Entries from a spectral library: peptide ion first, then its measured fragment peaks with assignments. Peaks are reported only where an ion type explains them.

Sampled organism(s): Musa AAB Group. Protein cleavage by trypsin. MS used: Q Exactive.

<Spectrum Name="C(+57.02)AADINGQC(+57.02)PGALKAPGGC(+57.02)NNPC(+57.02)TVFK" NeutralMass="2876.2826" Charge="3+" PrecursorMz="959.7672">
<mz>418.138 1350.590 1174.039 303.112 232.074 204.080 944.462 1117.016 1421.626 675.798 751.379 1024.479 1323.617 531.222 1288.103 503.227 1230.585 294.181 467.294 538.333 775.365 1165.527 711.317 1549.721 831.906 645.264 973.350 990.374 865.426 979.469 830.343 1253.533 1887.918 1279.590 1315.105 393.249 1527.703 339.202 685.261 600.219 813.315 953.769 1079.994 513.212 226.118 1328.567</mz>
<intensity>100.0 96.8 69.9 68.7 67.4 60.2 53.6 39.2 35.4 34.9 31.5 30.0 29.0 27.5 23.9 23.3 23.2 18.4 16.3 14.5 13.9 11.3 11.1 10.4 10.1 10.0 9.2 8.9 7.8 7.6 7.6 7.5 7.4 7.0 6.9 6.8 6.7 6.4 6.4 6.3 6.2 6.2 6.1 6.1 6.0 5.4</intensity>
<annotation>"b4" "y12" "y22²⁺" "b3" "b2" "a2" "y18²⁺" "y21²⁺" "y13" "y12²⁺" "y6" "y19²⁺" "y25²⁺" "b5" "y24²⁺" "a5" "y23²⁺" "y2" "int. PGALK" "int. PGALKA" "y14²⁺" "y22-NH3²⁺" "y13²⁺" "y14" "y15²⁺" "b6" "b9-NH3" "b9" "y7" "y8" "b8" "y11" "y18" "y24-NH3²⁺" "y25-NH3²⁺" "y3" "b15" "int. PGAL" "b7-NH3" "int. PGGC(+57.02)NN" "b8-NH3" "precursor-H2O³⁺" "y20-NH3²⁺" "b5-H2O" "int. PGA" "b13"</annotation>
</Spectrum>
How sure: firm, 99%

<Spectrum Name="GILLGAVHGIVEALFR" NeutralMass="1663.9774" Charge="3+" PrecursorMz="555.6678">
<mz>143.118 904.523 171.112 284.196 1041.581 734.419 635.357 199.180 521.295 506.307 634.858 242.149 691.403 365.192 847.497 175.119 195.087 747.946 308.171 355.235 322.186 341.216 227.174 120.080 237.134 407.238 1140.663 435.272 305.159</mz>
<intensity>100.0 85.4 56.6 47.5 37.2 30.7 30.1 22.0 21.2 17.0 16.9 15.4 14.3 13.8 13.6 12.9 10.7 9.4 8.3 7.1 4.2 4.1 4.1 3.8 3.7 3.3 3.3 3.1 2.9</intensity>
<annotation>"a2" "y8" "b2" "b3" "y9" "y6" "y5" "int. IL-CO" "y9²⁺" "y4" "y12²⁺" "int. LGA" "y13²⁺" "int. GAVH" "y7" "y1" "int. HG" "y14²⁺" "int. AVH" "int. LLGA" "y2" "int. LGAV" "int. IL" "immonium F" "int. VH" "int. VHGI" "y10" "y3" "y2-NH3"</annotation>
</Spectrum>
How sure: firm, 99%

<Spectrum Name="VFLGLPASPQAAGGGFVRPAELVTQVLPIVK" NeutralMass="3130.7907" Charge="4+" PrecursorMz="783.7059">
<mz>456.317 990.586 247.145 868.497 530.333 1026.605 502.338 219.149 417.249 897.578 668.470 569.402 1026.105 226.118 431.265 1061.627 868.161 256.128 552.277 246.181 1174.190 318.181 796.520 481.240 230.112 962.071 310.213 297.155 785.460 389.255 360.229 261.160 767.438</mz>
<intensity>100.0 77.9 53.9 51.8 48.5 46.7 46.5 43.6 41.6 40.8 37.5 34.5 30.8 29.2 28.3 28.0 26.5 25.1 23.7 23.6 23.2 22.2 20.0 18.5 17.6 17.2 14.1 13.1 12.5 9.9 9.3 9.0 7.8</intensity>
<annotation>"y4" "y19²⁺" "b2" "y26³⁺ M+1" "b5" "y20²⁺ M+1" "a5" "a2" "b4" "y8" "y6" "y5" "y20²⁺" "int. PQ" "int. FLGL" "y21²⁺" "y26³⁺" "int. PAS" "int. PASPQA" "y2" "y23²⁺" "int. FLG" "y7" "int. PASPQ" "int. TQ" "y18²⁺" "int. VLP" "int. PQA" "b8" "a4" "b3" "int. FL" "b8-H2O"</annotation>
</Spectrum>
How sure: firm, 99%

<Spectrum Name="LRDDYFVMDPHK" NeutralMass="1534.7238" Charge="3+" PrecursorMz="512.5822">
<mz>120.081 381.224 663.304 136.076 810.377 130.086 500.246 147.113 627.290 726.359 110.071 782.379</mz>
<intensity>100.0 45.1 39.6 32.9 30.8 26.1 23.6 19.2 17.2 12.8 11.8 9.0</intensity>
<annotation>"immonium F" "y3" "b5" "immonium Y" "b6" "y1-NH3" "b4" "y1" "y5" "y6" "immonium H" "a6"</annotation>
</Spectrum>
How sure: firm, 99%